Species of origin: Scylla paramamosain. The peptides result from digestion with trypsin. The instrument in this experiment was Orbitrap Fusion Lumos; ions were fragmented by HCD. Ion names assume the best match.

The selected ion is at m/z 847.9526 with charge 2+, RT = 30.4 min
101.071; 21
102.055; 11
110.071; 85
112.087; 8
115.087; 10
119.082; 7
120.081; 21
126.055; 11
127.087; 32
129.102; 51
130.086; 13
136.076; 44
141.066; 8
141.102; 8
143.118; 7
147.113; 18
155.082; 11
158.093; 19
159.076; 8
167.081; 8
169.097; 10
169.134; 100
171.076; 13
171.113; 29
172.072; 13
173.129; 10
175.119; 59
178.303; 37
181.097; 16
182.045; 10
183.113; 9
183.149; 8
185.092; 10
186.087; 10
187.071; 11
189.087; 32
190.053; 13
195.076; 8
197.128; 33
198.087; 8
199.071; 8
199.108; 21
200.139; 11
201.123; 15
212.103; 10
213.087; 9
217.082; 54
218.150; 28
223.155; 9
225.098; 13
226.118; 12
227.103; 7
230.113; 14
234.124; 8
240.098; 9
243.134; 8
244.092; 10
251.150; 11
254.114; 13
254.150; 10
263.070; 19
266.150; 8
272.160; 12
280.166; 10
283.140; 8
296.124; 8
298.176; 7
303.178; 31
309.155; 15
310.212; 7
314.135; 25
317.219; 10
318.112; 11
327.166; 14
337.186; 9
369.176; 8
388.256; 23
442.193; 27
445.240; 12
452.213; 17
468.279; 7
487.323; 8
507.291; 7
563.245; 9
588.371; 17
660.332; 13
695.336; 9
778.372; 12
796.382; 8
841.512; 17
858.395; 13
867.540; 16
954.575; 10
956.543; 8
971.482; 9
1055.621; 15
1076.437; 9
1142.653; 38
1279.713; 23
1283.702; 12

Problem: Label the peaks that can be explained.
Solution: 147.11 [y1 +K], 218.15 [y2 +A], 317.22 [y3 +V], 388.26 [y4 +A], 487.32 [y5 +V], 588.37 [y6 +T], 841.51 [y9 +GPV], 956.54 [y10 +D], 217.08 [b2 +SE], 314.14 [b3 +P], 129.10 [y1-H2O], 130.09 [y1-NH3], 200.14 [y2-H2O], 201.12 [y2-NH3], 199.07 [b2-H2O], 296.12 [b3-H2O], 189.09 [a2], 101.07 [Imm-Q], 102.06 [Imm-E]

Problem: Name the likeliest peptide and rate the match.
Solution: SEPVPTQDGPVTVAVAK
Probability correct: 99%

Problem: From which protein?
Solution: Protein disulfide-isomerase (O3P69_001860, A0AAW0V432), residues 352 to 368; the same sequence is also encoded elsewhere (other genes: 1).

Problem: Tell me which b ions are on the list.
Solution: b2 and b3.

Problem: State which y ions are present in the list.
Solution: y1, y2, y3, y4, y5, y6, y9 and y10.

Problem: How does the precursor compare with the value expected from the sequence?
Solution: The m/z calculates to 847.9516, so the error is +1.2 ppm.